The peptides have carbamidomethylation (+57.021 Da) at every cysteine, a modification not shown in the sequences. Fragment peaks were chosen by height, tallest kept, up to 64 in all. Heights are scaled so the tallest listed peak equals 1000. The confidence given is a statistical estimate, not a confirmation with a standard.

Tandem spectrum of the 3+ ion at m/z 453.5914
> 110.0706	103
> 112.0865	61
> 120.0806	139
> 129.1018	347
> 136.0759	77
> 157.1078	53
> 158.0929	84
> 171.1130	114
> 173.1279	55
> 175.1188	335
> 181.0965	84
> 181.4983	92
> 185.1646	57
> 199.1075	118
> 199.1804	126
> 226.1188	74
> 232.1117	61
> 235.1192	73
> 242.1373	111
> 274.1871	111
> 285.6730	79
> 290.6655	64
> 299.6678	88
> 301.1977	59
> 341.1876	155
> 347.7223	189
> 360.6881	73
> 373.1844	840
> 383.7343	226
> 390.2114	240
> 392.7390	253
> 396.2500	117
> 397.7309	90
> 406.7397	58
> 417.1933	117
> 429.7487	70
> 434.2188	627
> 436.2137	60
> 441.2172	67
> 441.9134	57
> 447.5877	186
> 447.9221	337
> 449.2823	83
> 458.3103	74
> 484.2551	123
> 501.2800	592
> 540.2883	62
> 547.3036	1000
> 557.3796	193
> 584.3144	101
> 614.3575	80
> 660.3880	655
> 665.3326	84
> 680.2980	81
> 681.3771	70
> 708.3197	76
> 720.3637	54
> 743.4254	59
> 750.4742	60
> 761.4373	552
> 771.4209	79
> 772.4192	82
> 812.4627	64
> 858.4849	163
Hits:
#1 RTDKPTLICVR | 99%
PTMs: only the fixed ones
Chemical formula: C57H103N19O17S
Theoretical neutral mass: 1357.7500 Da
Intensity explained: 66%
From protein: Transketolase (TGME49_318310, S8F9G6)
Residues: 266-276
Precursor neutral mass: 1357.752 Da
Annotation: Imm-R-17 = 112.09; y1-18 = 157.11; y1-17 = 158.09; internal PT-28 = 171.11; y1 = 175.12; internal PT-18 = 181.10; internal PT = 199.11; b4-18^2+ = 242.14; y2 = 274.19; b5-18^2+ = 290.67; b5^2+ = 299.67; b6-18^2+ = 341.19; b3 = 373.18; b7-18^2+ = 397.73; b7^2+ = 406.74; y3-17 = 417.19; y7^2+ = 429.75; y3 = 434.22; p-18^3+ = 447.59; p-17^3+ = 447.92; b4-17 = 484.26; b4 = 501.28; y4 = 547.30; b10-17^2+ = 584.31; y5 = 660.39; b6-18 = 681.38; y6-18 = 743.43; y6 = 761.44; b7 = 812.46; y7 = 858.48

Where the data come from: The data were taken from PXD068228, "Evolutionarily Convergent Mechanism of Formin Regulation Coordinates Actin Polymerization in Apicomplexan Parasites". Species sampled: Toxoplasma gondii ME49. Experimental condition: strain: ME49; extract: in-gel tryptic digest. Proteolysis: trypsin. For these measurements the instrument was Orbitrap Eclipse.